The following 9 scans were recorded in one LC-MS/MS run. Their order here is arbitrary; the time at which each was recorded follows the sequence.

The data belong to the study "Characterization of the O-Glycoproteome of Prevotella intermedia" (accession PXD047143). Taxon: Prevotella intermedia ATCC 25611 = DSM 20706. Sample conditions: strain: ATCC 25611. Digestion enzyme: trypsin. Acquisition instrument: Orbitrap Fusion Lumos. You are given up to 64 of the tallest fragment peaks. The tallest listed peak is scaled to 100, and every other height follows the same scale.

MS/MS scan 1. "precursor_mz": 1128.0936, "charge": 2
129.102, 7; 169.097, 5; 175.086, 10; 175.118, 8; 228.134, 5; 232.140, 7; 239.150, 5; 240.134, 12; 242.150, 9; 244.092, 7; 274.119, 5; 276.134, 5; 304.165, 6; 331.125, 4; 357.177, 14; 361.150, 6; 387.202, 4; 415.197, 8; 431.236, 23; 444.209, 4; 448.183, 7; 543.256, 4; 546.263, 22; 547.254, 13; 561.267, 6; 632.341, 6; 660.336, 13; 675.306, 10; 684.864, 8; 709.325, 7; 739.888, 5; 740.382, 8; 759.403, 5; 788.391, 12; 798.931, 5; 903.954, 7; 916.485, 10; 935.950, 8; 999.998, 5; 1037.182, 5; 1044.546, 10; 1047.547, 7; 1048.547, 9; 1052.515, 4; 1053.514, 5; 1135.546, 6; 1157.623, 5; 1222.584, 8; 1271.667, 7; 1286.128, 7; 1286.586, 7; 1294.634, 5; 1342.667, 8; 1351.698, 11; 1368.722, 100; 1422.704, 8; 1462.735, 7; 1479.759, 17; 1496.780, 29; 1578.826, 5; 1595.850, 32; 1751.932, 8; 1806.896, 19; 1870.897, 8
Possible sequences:
* IDQFGVVQPNIQKLEGQEGR [0.99]
Annotated peaks:
175.12,y_1
228.13,int VQ
232.14,y_2
242.15,int IQ
244.09,int DQ
276.13,int QF
304.17,int FGV
357.18,b_3
448.18,int DQFG
543.26,b_5-H2O
546.26,y_5
561.27,b_5
632.34,a_6
660.34,b_6
675.31,y_6
684.86,y_12 2+
739.89,y_13-H2O 2+
740.38,y_13-NH3 2+
759.40,b_7
788.39,y_7
916.49,y_8
1044.55,y_9
1157.62,y_10
1271.67,y_11
1351.70,y_12-NH3
1368.72,y_12
1479.76,y_13-NH3
1496.78,y_13
1578.83,y_14-NH3
1595.85,y_14
1751.93,y_16
tR = 40.7 min

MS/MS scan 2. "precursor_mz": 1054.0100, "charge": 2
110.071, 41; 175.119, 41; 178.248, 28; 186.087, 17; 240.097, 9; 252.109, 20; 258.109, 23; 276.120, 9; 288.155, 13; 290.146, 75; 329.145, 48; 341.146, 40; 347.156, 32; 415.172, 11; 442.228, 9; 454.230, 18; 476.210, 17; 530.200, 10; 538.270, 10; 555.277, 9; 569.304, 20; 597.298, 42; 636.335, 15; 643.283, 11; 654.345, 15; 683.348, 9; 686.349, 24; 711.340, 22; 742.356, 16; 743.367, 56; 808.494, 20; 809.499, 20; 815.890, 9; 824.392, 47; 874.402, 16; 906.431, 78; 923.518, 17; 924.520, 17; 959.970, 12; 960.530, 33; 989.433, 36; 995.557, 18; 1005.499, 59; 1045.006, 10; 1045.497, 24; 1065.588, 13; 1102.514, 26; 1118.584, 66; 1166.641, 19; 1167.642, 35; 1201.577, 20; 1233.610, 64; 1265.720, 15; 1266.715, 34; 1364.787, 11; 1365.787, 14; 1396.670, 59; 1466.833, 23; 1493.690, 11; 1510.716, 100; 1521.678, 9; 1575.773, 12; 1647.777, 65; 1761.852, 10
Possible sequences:
* STSAIHNYDIVYGPIADDR [0.99]
Annotated peaks:
110.07,imm. H
175.12,y_1
252.11,int HN
258.11,b_3-H2O
276.12,b_3
290.15,y_2
329.15,b_4-H2O
347.16,b_4
415.17,int HNY
442.23,b_5-H2O
476.21,y_4
530.20,int HNYD
569.30,a_6
597.30,b_6
683.35,a_7
686.35,y_6
711.34,b_7
743.37,y_7
824.39,y_14 2+
874.40,b_8
906.43,y_8
959.97,y_17 2+
989.43,b_9
1005.50,y_9
1045.01,parent-H2O 2+
1045.50,parent-NH3 2+
1102.51,b_10
1118.58,y_10
1201.58,b_11
1233.61,y_11
1396.67,y_12
1493.69,y_13-NH3
1510.72,y_13
1647.78,y_14
Likely interfering peptide: GQPAGDLTVVTAADGKTVYLK (2+, m/z 1052.57): b_2 186.09, y_7 808.49, y_8 923.52, y_10 1065.59, y_11 1166.64
tR = 38.9 min

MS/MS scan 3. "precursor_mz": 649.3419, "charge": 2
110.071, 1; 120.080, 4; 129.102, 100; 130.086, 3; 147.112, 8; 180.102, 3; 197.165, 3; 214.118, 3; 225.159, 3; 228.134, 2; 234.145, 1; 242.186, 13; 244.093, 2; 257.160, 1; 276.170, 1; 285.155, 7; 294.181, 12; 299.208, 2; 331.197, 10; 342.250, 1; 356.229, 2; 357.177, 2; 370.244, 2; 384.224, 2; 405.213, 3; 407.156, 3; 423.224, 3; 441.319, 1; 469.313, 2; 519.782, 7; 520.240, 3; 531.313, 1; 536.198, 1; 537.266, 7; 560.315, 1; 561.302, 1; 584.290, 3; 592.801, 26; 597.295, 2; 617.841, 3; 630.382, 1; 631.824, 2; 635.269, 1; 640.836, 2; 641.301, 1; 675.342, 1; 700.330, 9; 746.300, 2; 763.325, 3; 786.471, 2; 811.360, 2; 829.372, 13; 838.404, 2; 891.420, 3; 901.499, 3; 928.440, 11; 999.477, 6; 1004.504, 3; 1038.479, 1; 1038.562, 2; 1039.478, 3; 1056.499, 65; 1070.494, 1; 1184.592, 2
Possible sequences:
* LKGAVEYNEFK [0.99]
Annotated peaks:
120.08,imm. F
129.10,y_1-H2O
130.09,y_1-NH3
147.11,y_1
225.16,b_2-NH3
228.13,int GAV
242.19,b_2
244.09,int NE
257.16,int KGA
276.17,y_2-H2O
294.18,y_2
299.21,b_3
342.25,a_4
356.23,int KGAV
357.18,int GAVE
370.24,b_4
405.21,y_3-H2O
407.16,int EYN
423.22,y_3
441.32,a_5
469.31,b_5
520.24,y_4-NH3
536.20,int EYNE
537.27,y_4
584.29,y_10-NH3 2+
592.80,y_10 2+
700.33,y_5
811.36,y_6-H2O
829.37,y_6
928.44,y_7
999.48,y_8
1004.50,b_9
1038.48,y_9-H2O
1039.48,y_9-NH3
1056.50,y_9
1184.59,y_10
Likely interfering peptide: LM[Oxidation]HDGVVSLPSK (2+, m/z 649.84): y_2 234.15, y_3 331.20, y_5 531.31, y_6 630.38, y_8 786.47, y_9 901.50, y_10 1038.56
tR = 27.2 min

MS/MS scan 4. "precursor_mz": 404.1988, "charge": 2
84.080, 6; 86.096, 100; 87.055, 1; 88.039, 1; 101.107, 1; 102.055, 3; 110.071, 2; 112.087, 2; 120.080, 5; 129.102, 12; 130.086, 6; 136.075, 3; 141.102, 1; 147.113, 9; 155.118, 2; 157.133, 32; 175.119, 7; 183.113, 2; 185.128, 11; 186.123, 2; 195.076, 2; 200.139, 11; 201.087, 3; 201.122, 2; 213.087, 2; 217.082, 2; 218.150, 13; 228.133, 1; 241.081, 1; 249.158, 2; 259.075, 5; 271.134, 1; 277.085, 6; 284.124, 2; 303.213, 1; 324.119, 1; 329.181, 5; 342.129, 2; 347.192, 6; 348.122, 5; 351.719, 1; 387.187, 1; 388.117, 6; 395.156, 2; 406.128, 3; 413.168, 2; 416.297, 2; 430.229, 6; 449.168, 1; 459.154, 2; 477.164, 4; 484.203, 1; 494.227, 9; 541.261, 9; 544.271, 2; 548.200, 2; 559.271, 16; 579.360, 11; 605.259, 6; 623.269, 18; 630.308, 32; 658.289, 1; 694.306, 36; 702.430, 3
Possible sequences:
* LAEM[Oxidation]EAK [0.99]
Annotated peaks:
84.08,imm. K-NH3
86.10,imm. L/I
101.11,imm. K
102.06,imm. E
129.10,y_1-H2O
130.09,y_1-NH3
147.11,y_1
157.13,a_2
185.13,b_2
200.14,y_2-H2O
201.09,int AE
201.12,y_2-NH3
218.15,y_2
259.08,int EM[Oxidation]-H2O
277.09,int EM[Oxidation]
329.18,y_3-H2O
347.19,y_3
348.12,int AEM[Oxidation]
388.12,int EM[Oxidation]E-H2O
406.13,int EM[Oxidation]E
430.23,y_4-CH4SO
477.16,int AEM[Oxidation]E
494.23,y_4
559.27,y_5-CH4SO
605.26,y_5-H2O
623.27,y_5
630.31,y_6-CH4SO
694.31,y_6
tR = 22.1 min

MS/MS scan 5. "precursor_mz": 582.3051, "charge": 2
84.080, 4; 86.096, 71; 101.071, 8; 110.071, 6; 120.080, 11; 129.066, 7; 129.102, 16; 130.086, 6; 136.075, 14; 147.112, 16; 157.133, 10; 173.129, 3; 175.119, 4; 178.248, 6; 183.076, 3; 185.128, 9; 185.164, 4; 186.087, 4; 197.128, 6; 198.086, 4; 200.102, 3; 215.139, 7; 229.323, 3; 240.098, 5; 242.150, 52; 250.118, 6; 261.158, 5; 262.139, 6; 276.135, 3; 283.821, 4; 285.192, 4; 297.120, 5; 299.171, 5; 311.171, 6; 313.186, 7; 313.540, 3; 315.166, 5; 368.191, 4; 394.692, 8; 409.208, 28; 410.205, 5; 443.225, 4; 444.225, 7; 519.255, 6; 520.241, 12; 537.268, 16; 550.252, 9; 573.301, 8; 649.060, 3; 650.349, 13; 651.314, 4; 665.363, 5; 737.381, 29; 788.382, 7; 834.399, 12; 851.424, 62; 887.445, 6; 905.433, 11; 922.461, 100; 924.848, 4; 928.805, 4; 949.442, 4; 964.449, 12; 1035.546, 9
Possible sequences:
* GAIANSLQFDK [0.99]
Annotated peaks:
84.08,imm. K-NH3
86.10,imm. L/I
101.07,a_2
120.08,imm. F
129.07,b_2
129.10,y_1-H2O
130.09,y_1-NH3
147.11,y_1
157.13,int AI-CO
185.13,int AI
186.09,int AN
242.15,b_3
262.14,y_2
276.14,int QF
285.19,a_4
299.17,int IAN
313.19,b_4
315.17,int NSL
409.21,y_3
410.21,b_5-NH3
443.23,int NSLQ
519.26,y_4-H2O
520.24,y_4-NH3
537.27,y_4
573.30,parent-H2O 2+
650.35,y_5
737.38,y_6
834.40,y_7-NH3
851.42,y_7
905.43,y_8-NH3
922.46,y_8
1035.55,y_9
tR = 34.2 min

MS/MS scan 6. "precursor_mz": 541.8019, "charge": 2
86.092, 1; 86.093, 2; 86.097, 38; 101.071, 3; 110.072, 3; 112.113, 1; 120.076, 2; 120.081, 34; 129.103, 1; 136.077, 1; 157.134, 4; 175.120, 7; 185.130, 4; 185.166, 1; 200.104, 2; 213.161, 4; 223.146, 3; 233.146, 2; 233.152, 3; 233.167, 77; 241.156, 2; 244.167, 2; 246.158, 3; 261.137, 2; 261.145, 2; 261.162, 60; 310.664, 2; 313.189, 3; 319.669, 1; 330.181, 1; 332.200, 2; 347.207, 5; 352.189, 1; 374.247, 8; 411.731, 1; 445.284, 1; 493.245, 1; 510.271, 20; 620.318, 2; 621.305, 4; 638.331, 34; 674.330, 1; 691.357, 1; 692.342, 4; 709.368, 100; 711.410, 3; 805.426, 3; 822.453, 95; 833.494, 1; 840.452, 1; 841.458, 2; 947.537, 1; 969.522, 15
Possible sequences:
* LFIAQYTAR [0.99]
Annotated peaks:
86.10,imm. L/I
101.07,imm. Q
120.08,imm. F
136.08,imm. Y
157.13,int IA-CO
175.12,y_1
185.13,int IA
200.10,int AQ
233.17,a_2
246.16,y_2
261.16,b_2
310.66,y_5-H2O 2+
313.19,int IAQ
319.67,y_5 2+
330.18,y_3-NH3
332.20,int FIA
347.21,y_3
374.25,b_3
411.73,y_7 2+
445.28,b_4
493.25,y_4-NH3
510.27,y_4
620.32,y_5-H2O
621.31,y_5-NH3
638.33,y_5
691.36,y_6-H2O
692.34,y_6-NH3
709.37,y_6
805.43,y_7-NH3
822.45,y_7
969.52,y_8
tR = 36.6 min

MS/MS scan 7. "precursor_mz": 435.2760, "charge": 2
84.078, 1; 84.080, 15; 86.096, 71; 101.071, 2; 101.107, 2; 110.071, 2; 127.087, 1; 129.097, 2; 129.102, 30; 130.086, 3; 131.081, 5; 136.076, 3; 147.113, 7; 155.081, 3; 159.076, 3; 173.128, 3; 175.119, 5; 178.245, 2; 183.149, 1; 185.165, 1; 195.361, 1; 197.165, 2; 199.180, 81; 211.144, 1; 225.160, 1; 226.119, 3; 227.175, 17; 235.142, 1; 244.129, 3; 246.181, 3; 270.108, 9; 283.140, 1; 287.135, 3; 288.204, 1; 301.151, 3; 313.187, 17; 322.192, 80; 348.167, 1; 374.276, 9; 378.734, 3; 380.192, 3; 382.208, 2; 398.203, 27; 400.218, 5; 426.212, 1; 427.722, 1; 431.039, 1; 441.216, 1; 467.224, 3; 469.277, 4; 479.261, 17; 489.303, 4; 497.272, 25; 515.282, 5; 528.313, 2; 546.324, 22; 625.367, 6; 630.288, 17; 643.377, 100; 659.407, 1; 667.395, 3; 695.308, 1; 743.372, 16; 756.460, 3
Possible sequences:
* ILPGDKVK [0.99]
Annotated peaks:
84.08,imm. K-NH3
86.10,imm. L/I
101.11,imm. K
127.09,int PG-CO
129.10,y_1-H2O
130.09,y_1-NH3
147.11,y_1
155.08,int PG
183.15,int LP-CO
199.18,a_2
211.14,int LP
227.18,b_2
244.13,int DK
246.18,y_2
270.11,int PGD
301.15,int GDK
313.19,y_6-H2O 2+
322.19,y_6 2+
374.28,y_3
378.73,y_7 2+
398.20,int PGDK
400.22,int GDKV
489.30,y_4
497.27,int PGDKV
528.31,y_5-H2O
546.32,y_5
625.37,y_6-H2O
643.38,y_6
756.46,y_7
tR = 21.9 min

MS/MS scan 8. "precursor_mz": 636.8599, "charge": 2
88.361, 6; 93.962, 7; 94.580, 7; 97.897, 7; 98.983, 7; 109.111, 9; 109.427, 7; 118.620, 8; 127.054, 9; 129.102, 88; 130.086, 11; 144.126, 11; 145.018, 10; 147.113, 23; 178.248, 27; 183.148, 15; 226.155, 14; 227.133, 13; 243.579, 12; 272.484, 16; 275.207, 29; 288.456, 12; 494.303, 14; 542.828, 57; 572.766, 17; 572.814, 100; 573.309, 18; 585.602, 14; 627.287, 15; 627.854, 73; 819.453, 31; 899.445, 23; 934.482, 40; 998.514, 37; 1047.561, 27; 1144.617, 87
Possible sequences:
* KPIDTSEQVKK [0.99]
Annotated peaks:
129.10,y_1-H2O
130.09,y_1-NH3
147.11,y_1
226.16,b_2
275.21,y_2
572.81,y_10 2+
627.85,parent-H2O 2+
819.45,y_7
899.45,b_8
934.48,y_8
998.51,b_9
1047.56,y_9
1144.62,y_10
tR = 18.0 min

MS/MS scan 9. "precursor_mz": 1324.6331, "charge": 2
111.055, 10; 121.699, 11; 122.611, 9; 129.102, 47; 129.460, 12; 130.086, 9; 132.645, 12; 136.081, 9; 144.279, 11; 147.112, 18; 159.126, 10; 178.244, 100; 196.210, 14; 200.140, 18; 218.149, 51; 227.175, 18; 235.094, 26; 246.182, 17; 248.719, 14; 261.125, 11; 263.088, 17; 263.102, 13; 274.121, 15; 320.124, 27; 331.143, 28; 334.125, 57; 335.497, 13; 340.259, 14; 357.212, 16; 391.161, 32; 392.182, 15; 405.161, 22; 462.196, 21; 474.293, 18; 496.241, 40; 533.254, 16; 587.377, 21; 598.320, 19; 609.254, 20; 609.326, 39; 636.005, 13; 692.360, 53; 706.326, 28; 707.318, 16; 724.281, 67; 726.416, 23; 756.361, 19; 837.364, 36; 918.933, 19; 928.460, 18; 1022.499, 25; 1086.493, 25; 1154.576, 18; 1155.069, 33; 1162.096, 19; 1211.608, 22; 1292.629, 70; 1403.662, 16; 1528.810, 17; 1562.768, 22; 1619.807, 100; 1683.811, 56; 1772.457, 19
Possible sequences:
* MMAAGFDIKPTQSAIC[Carbamidomethyl]AVM[Oxidation]LYDAK [0.99]
Annotated peaks:
129.10,y_1-H2O
130.09,y_1-NH3
147.11,y_1
200.14,y_2-H2O
218.15,y_2
235.09,a_2
263.09,b_2
274.12,int MAA
320.12,int GFD
331.14,int C[Carbamidomethyl]AV
334.13,b_3
357.21,int DIK
391.16,int AGFD
392.18,int LYD
405.16,b_4
496.24,y_4
598.32,int PTQSAI
609.25,b_6
609.33,y_5
692.36,y_6-CH4SO
724.28,b_7
756.36,y_6
837.36,b_8
1022.50,y_9-CH4SO
1086.49,y_9
1292.63,parent-CH4SO 2+
1562.77,b_15
1619.81,y_15-CH4SO
1683.81,y_15
tR = 47.7 min